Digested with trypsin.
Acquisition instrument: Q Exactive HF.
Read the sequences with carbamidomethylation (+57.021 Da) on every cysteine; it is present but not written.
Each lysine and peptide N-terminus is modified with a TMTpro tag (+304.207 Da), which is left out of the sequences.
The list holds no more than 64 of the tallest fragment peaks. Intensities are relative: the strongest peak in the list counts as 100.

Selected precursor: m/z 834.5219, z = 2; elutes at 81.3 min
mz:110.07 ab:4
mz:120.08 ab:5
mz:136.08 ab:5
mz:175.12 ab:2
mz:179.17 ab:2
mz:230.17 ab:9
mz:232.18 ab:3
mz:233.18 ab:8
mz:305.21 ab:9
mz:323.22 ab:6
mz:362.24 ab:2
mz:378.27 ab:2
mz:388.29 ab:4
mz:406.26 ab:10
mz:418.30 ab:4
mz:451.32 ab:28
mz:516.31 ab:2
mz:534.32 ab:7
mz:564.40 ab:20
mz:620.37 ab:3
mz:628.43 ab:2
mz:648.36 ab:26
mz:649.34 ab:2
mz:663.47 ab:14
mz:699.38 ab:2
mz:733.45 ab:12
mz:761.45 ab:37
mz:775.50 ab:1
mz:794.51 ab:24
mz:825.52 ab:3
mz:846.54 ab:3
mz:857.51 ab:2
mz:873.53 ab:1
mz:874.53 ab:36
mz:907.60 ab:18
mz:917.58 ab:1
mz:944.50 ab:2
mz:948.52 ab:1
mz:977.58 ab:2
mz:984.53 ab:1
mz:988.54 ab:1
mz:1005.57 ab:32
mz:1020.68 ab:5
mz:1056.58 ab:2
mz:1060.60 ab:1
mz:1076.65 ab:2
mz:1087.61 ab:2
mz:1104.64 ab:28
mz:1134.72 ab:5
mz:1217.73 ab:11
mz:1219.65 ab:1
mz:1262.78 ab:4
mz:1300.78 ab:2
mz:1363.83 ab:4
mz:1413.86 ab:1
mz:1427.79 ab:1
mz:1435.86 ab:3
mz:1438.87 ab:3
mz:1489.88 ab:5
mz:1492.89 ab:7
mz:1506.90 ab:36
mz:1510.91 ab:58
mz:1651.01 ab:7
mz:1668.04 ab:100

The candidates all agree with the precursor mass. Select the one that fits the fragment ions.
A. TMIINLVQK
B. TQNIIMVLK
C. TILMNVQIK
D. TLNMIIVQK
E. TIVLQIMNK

B: TQNIIMVLK. Counting the matched b and y ions gives 4 for A, 16 for B, 6 for C, 4 for D and 4 for E.

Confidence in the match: very high, 99%
Assignments: {"305.21": "cleaved tag", "378.27": "a1", "406.26": "b1", "451.32": "y1", "516.31": "b2-H2O", "534.32": "b2", "564.40": "y2", "620.37": "a3", "648.36": "b3", "663.47": "y3", "733.45": "a4", "761.45": "b4", "794.51": "y4", "825.52": "precursor-H2O²⁺", "846.54": "a5", "857.51": "b5-NH3", "874.53": "b5", "907.60": "y5", "977.58": "a6", "988.54": "b6-NH3", "1005.57": "b6", "1020.68": "y6", "1076.65": "a7", "1087.61": "b7-NH3", "1104.64": "b7", "1134.72": "y7", "1217.73": "b8", "1262.78": "y8", "1668.04": "precursor"}